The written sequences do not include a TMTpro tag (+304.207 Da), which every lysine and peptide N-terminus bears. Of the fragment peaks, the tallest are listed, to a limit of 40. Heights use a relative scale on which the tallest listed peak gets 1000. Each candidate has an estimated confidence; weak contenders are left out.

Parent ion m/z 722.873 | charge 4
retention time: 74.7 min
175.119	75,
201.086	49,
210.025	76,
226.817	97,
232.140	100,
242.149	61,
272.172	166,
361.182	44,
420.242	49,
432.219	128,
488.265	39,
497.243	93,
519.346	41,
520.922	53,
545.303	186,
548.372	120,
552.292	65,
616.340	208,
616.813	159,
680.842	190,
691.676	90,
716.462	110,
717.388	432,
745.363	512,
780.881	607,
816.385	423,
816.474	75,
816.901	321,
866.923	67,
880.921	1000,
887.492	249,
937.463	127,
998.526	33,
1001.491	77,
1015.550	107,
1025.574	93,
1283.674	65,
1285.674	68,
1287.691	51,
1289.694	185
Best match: ERQEQQEQEAAELQAVTAIAEGR (almost certain, 99%)
Calculated monoisotopic mass: 2887.4596 Da
Backbone bonds with an ion: 16 of 22
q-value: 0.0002
Peaks accounted for:
175.119	75 y1,
201.086	49 internal-EA,
210.025	76 ?,
226.817	97 ?,
232.140	100 y2,
242.149	61 internal-LQ,
272.172	166 ?,
361.182	44 y3,
420.242	49 ?,
432.219	128 y4,
488.265	39 b5++,
497.243	93 ?,
519.346	41 ?,
520.922	53 ?,
545.303	186 y5,
548.372	120 ?,
552.292	65 b6++,
616.340	208 y6,
616.813	159 b7++,
680.842	190 b8++,
691.676	90 ?,
716.462	110 ?,
717.388	432 y7,
745.363	512 b9++,
780.881	607 b10++,
816.385	423 ?,
816.474	75 ?,
816.901	321 ?,
866.923	67 ?,
880.921	1000 b12++,
887.492	249 y9,
937.463	127 b13++,
998.526	33 y10-NH3,
1001.491	77 b14++,
1015.550	107 y10,
1025.574	93 ?,
1283.674	65 ?,
1285.674	68 ?,
1287.691	51 ?,
1289.694	185 ?

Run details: The proteins underwent trypsin digestion. MS instrument: Orbitrap Fusion Lumos.